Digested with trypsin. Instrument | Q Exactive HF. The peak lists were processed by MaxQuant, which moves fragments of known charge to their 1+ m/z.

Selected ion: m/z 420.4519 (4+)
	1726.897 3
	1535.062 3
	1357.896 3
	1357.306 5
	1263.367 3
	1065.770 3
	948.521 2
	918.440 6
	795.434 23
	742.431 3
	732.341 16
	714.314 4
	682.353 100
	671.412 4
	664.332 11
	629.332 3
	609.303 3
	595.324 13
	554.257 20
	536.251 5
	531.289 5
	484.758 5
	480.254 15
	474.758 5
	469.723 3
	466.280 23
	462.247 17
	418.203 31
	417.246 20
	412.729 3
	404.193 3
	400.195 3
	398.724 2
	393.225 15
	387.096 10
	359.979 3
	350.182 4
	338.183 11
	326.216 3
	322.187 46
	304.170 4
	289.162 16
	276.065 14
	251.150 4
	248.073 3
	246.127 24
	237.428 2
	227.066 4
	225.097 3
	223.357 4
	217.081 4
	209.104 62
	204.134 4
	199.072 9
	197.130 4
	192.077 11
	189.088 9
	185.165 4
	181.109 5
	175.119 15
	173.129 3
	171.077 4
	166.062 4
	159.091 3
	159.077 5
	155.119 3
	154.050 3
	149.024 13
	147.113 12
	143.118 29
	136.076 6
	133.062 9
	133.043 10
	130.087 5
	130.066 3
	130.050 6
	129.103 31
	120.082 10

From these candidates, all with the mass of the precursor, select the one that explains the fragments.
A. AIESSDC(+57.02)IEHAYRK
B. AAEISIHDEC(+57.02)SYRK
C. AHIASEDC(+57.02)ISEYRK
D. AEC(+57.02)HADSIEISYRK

C, which is AHIASEDC(+57.02)ISEYRK. b and y ions matched: 2 for A, 2 for B, 10 for C and 3 for D.

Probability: 0.99
Identified fragments:
129.103: y1-H2O
130.087: y1-NH3
133.043: immonium C(cam)
136.076: immonium Y
147.113: y1
159.077: internal AS
181.109: a2
189.088: internal SE-CO
199.072: internal SE-H2O
209.104: b2
217.081: internal SE
251.150: internal HI
276.065: internal DC(+57.02)
289.162: y4-H2O++
322.187: b3
393.225: b4
462.247: b5-H2O
466.280: y3
469.723: y7-NH3++
480.254: b5
536.251: internal SEYR
595.324: y4
609.303: b6
664.332: y5-H2O
682.353: y5
795.434: y6